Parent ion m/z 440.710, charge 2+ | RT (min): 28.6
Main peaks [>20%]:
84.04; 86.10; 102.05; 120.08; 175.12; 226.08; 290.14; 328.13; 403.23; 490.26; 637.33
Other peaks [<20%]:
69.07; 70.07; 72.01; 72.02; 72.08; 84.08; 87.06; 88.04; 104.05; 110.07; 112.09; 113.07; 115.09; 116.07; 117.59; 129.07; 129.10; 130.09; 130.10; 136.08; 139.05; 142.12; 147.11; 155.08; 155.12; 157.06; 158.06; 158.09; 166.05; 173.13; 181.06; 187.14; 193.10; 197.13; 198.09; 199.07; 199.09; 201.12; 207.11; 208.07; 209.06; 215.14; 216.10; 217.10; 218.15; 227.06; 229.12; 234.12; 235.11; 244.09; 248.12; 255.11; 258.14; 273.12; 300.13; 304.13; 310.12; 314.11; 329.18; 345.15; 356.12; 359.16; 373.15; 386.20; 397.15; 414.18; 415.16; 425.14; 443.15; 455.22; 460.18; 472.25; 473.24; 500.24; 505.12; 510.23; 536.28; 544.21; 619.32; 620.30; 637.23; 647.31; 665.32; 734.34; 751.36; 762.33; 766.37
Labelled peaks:
175.12,y1+ +R
290.14,y2+ +D
403.23,y3+ +I
490.26,y4+ +S
637.33,y5+ +F
751.36,y6+ +N
244.09,b2+ +EN
158.09,y1-NH3+
273.12,y2-NH3+
386.20,y3-NH3+
472.25,y4-H2O+
473.24,y4-NH3+
619.32,y5-H2O+
620.30,y5-NH3+
734.34,y6-NH3+
226.08,b2-H2O+
227.06,b2-NH3+
373.15,b3-H2O+
460.18,b4-H2O+
102.05,a1+
216.10,a2+
173.13,int SI-CO
201.12,int SI
207.11,int FS-CO
217.10,int FS-H2O
229.12,int ID
235.11,int FS
84.04,Imm-E-H2O
86.10,Imm-L/I
87.06,Imm-N
88.04,Imm-D
112.09,Imm-R-NH3
120.08,Imm-F
Proposed peptide: ENFSIDR
Estimated confidence: 99%
Modified residues: none | Molecular formula: C37H57N11O14 | Matched intensity: 71% | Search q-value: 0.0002 | Protein match: Molybdopterin synthase catalytic subunit (NITMOv2_1438, A0A0K2GA93) | Position in protein: 127-133 | Residues the ladder does not order: none

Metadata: The origin of the sample is Nitrospira moscoviensis. Conditions of this sample: run type: fraction series; strain: M-1; genome: NZ_CP011801.1; material: cells; medium: NOB mineral salts medium with nitrite; setting: membrane bioreactor, steady state; extract: soluble protein fraction, high pH reversed-phase fractionated; fraction: high pH fraction 2. Cleavage enzyme: trypsin. The spectra were recorded on Q Exactive.